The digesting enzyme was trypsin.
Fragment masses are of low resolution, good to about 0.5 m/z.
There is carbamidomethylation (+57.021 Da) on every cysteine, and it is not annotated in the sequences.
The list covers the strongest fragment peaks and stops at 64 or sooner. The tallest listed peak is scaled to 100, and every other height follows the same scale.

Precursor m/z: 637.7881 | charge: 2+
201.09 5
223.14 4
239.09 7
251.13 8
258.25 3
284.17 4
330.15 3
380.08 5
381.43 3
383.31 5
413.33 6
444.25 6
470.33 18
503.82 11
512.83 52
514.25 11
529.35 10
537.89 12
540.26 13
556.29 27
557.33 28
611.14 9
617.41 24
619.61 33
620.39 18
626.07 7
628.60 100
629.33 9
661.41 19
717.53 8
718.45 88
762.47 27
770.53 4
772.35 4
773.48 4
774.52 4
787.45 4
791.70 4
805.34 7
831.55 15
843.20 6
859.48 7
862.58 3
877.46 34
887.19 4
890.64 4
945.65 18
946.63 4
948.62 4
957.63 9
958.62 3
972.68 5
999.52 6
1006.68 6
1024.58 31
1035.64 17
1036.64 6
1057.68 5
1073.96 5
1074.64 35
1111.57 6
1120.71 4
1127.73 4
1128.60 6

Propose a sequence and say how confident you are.
YSFDTFTHEK
Confidence in the match: 99%

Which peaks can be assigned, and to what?
parent-H2O 2+ at 628.60, y8 2+ at 512.83, y7 at 877.46, y8 at 1024.58, y6 at 762.47, y9 2+ at 556.29, y5 at 661.41, y8-H2O 2+ at 503.82, y4 at 514.25, b2 at 251.13, y7-H2O at 859.48, y3 at 413.33, b8 at 999.52, b9 at 1128.60, y9 at 1111.57, a2 at 223.14, y2-H2O at 258.25

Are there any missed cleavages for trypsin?
There are none.

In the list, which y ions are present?
y3, y4, y5, y6, y7, y8 and y9.